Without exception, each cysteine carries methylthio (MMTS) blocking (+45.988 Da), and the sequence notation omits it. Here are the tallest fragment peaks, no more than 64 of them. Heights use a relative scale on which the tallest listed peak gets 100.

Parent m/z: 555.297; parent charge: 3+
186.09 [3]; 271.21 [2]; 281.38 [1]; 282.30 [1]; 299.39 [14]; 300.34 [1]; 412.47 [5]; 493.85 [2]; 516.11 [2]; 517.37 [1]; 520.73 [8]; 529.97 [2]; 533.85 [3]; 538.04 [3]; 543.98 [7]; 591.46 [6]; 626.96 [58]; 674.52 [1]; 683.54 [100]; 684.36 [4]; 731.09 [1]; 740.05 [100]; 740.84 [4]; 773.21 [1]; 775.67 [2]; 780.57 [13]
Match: NALIADGVANGLHEAAK
Reliability: fairly confident
Other candidates: -
Mods: none; Chemical formula: C71H118N22O24; Explained intensity: 84%; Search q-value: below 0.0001; Organism: Bemisia tabaci
Peak annotations: 683.54 -> y14^2, 740.05 -> y15^2, 626.96 -> y13^2, 299.39 -> b3, 591.46 -> y12^2, 412.47 -> b4, 186.09 -> b2, 533.85 -> y11^2, 775.67 -> y16^2

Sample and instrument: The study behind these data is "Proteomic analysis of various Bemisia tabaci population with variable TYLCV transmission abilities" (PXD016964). The biological source of the sample is Bemisia tabaci. The digest was prepared with trypsin. Measured on LTQ Orbitrap Velos. Fragment tolerance: 0.5 m/z.